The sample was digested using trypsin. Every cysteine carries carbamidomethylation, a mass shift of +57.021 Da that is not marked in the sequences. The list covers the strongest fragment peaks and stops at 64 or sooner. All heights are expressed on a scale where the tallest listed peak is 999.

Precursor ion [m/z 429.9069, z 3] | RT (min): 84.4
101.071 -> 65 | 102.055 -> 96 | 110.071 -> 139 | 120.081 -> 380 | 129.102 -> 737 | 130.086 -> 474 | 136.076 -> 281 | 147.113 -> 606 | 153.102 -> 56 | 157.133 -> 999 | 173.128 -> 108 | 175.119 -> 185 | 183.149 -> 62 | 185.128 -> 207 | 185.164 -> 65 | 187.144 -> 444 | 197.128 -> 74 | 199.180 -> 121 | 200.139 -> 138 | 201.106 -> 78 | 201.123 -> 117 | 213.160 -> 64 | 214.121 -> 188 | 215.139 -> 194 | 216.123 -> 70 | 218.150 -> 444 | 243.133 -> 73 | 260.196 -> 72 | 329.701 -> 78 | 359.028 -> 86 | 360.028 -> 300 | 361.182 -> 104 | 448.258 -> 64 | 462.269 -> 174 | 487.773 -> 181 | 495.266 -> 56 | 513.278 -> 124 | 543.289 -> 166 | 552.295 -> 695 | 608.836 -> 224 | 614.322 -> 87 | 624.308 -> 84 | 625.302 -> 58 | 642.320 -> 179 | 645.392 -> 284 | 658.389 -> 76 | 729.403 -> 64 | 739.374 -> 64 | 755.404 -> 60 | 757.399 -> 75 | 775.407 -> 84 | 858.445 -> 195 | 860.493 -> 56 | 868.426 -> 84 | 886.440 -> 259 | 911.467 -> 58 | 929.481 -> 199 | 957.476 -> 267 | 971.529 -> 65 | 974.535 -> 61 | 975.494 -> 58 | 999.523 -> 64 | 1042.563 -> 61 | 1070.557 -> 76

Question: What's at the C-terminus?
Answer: Lysine (K)

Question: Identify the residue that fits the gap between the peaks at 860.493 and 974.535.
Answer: Gap of 114.042 observed, consistent with residue mass 114.043 for asparagine (N).

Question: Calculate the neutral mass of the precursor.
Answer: In daltons, 1286.699, from (m/z − 1.00728) × 3.

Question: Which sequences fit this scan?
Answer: ALENLREPFAK (confidence 0.99)

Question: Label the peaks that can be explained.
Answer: 102.055 [E immonium], 120.081 [F immonium], 129.102 [y1-H2O], 130.086 [y1-NH3], 147.113 [y1], 157.133 [a2], 185.128 [b2], 200.139 [y2-H2O], 201.123 [y2-NH3], 215.139 [internal LE-CO], 218.150 [y2], 243.133 [internal LE], 462.269 [y4], 487.773 [y8 2+], 513.278 [internal ENLR], 543.289 [y9-H2O 2+], 552.295 [y9 2+], 608.836 [y10 2+], 729.403 [y6-H2O], 860.493 [y7], 974.535 [y8], 1042.563 [a9], 1070.557 [b9]